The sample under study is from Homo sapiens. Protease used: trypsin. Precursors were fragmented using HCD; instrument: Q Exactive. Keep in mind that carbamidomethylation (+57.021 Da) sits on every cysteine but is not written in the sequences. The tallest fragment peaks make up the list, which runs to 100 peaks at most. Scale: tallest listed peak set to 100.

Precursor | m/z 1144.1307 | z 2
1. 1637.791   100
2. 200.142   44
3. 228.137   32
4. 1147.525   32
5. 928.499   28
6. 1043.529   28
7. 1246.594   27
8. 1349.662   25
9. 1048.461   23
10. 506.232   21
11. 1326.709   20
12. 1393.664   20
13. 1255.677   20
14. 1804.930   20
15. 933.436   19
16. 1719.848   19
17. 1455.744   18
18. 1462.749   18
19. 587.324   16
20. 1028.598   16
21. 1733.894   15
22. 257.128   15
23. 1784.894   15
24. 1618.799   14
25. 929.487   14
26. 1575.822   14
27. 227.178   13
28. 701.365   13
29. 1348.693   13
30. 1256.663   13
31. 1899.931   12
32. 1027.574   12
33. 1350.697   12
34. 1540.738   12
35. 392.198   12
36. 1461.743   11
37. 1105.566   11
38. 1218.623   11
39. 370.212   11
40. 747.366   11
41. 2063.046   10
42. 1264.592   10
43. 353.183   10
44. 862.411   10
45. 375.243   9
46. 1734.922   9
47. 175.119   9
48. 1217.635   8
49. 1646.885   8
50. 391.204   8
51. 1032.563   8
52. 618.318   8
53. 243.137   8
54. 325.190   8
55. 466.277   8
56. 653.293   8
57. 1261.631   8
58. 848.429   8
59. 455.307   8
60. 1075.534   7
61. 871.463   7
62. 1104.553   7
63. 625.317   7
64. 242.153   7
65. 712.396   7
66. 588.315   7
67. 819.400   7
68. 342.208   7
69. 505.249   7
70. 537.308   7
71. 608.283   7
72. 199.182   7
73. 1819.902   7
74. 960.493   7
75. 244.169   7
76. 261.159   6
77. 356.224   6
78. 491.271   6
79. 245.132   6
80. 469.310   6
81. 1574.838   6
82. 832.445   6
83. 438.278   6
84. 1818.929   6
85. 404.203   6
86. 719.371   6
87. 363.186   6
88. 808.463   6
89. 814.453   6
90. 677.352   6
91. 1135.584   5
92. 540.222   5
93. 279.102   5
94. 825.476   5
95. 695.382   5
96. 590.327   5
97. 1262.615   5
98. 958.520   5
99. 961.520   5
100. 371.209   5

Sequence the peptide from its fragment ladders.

Precursor m/z 1144.1307, charge 2+, neutral mass 2286.247 Da.

Take water plus a proton (19.018) as the start and read the y series from the C-terminus:
y1 175.119: +156.101 = R
y3 375.243: +200.124 = a gap (could be L/I + S, or T + V, in either order)
y5 587.324: +212.081 = a gap (could be D + P, in either order)
y6 701.365: +114.041 = N
y7 814.453: +113.088 = L/I
y8 871.463: +57.010 = G
y9 928.499: +57.036 = G
y10 1043.529: +115.030 = D
y12 1255.677: +212.148 = a gap (could be L/I + V, in either order)
y13 1326.709: +71.032 = A
y14 1455.744: +129.035 = E
y15 1618.799: +163.055 = Y
y16 1719.848: +101.049 = T
y17 1818.929: +99.081 = V
Subtract the last y ion from the whole peptide (MH+): 468.33 = an unassigned stretch

b-ion series, N-terminus onward, starting at 1.007 (a proton):
b2 227.178: +226.171 = a mass that would fit L/I + L/I
b4 469.310: +242.132 = a gap (could be E + L/I, or K + N, in either order)
b 961.520: +492.210 = an unassigned stretch
b 1032.563: +71.043 = A

From these steps alone: [226.171 Da][242.132 Da]VTYEA[212.148 Da]DGGLN[212.081 Da][200.124 Da]R. Any L could be I.

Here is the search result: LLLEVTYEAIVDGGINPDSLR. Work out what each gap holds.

226.171 = LL (calculated 226.168)
242.132 = LE (calculated 242.127)
212.148 = IV (calculated 212.152)
212.081 = PD (calculated 212.080)
200.124 = SL (calculated 200.116)
The peptide's calculated mass is 2286.211 Da.

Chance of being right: 0.99
Fragment annotation: 175.119 y1; 199.182 a2; 227.178 b2; 228.137 internal GGI; 325.190 internal INP; 375.243 y3; 469.310 b4; 587.324 y5; 701.365 y6; 719.371 y14-18^2; 814.453 y7; 871.463 y8; 928.499 y9; 961.520 b8; 1032.563 b9; 1043.529 y10; 1135.584 precursor-17^2; 1255.677 y12; 1326.709 y13; 1455.744 y14; 1618.799 y15; 1719.848 y16; 1818.929 y17